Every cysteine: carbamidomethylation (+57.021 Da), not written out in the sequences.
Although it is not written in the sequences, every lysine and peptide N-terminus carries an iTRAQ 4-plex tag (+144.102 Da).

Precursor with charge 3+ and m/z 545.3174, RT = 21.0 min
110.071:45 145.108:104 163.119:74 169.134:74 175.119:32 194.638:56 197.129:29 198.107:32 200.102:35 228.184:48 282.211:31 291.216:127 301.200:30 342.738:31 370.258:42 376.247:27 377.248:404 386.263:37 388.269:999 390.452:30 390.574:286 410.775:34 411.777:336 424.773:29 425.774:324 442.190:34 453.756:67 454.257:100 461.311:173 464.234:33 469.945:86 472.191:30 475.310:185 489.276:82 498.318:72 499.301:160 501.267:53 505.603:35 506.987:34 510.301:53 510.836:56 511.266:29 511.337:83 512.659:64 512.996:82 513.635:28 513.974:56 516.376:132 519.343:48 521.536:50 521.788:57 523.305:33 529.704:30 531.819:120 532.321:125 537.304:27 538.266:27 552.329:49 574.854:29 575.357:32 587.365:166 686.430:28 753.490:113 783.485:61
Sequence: VKPAS[+79.9663]PVAQPK
Estimated probability: 99%
Modified residues: phosphorylation on S5; Formula: C63[13C]9H125N17[15N]3O20P; Mass error: -1.6 ppm; Protein's organism: Homo sapiens
Peaks accounted for:
y2 388.27
b5-H3PO4++ 377.25
b6-H3PO4++ 425.77
b7-H3PO4++ 475.31
y4 587.37
y3-NH3 499.30
b2 516.38
y1 291.22
b5-H3PO4 753.49
whole tag 145.11
precursor-H3PO4+++ iso1 513.00
internal PV-CO 169.13
y3-H2O 498.32
precursor-H3PO4+++ 512.66
y6 783.49
y2++ 194.64
y2-H2O 370.26
internal AQ 200.10
b9-H3PO4++ iso1 575.36
b4++ 342.74
internal PV 197.13
y8++ 511.27
b9-H3PO4++ 574.85
y5 686.43

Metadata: The sample analysed here came from Homo sapiens. Peptides were generated by digestion with trypsin. Data were collected on LTQ Orbitrap Velos.